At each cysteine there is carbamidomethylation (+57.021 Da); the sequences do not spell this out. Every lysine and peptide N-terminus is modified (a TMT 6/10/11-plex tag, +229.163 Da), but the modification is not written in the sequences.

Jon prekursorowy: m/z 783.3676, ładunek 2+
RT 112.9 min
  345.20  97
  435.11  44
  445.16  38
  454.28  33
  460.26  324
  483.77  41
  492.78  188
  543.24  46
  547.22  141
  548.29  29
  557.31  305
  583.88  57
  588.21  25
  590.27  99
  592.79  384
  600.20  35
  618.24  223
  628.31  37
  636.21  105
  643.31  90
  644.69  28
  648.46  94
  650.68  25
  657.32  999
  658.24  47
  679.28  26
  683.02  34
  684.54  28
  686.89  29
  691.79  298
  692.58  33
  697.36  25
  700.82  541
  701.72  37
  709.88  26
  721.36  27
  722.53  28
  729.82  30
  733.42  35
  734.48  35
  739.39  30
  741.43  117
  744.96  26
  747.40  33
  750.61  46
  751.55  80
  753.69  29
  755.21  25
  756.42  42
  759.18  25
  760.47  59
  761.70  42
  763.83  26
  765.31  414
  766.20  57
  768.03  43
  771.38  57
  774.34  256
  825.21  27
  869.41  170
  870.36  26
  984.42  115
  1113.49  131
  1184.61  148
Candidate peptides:
1. SHSSLQDEAESF, probability 0.99
Modifications: only the fixed ones
Elemental formula: C63[13C]4H101N16[15N]O26
Theoretical neutral mass: 1564.7208 Da
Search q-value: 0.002
Species: Rattus norvegicus
Precursor neutral mass: 1564.721 Da
Cleavage: one end was not made by the enzyme
Identified fragments:
435.11,y4-H2O
454.28,b2
492.78,b7²⁺
557.31,b8²⁺
592.79,b9²⁺
600.20,a4
628.31,b4
657.32,b10²⁺
679.28,y6-H2O
697.36,y6
700.82,b11²⁺
741.43,b5
774.34,parent-H2O²⁺
825.21,y7
869.41,b6
870.36,b6 isotope
984.42,b7
1113.49,b8
1184.61,b9

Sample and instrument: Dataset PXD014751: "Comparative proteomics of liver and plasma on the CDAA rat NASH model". organism=Rattus norvegicus. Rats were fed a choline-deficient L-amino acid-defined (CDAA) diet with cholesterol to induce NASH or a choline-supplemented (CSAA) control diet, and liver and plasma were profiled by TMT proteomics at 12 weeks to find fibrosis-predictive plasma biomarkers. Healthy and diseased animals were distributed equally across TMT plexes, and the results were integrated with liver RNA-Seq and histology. The sample: strain: Han Wistar (RjHan:WI); time: 12 weeks on diet; diet: CDAA and CSAA animals mixed in one TMT plex. enzyme=trypsin. Fragment spectra were generated by CID and measured on Orbitrap Fusion Lumos. Fragment masses are of low resolution, good to about 0.5 m/z.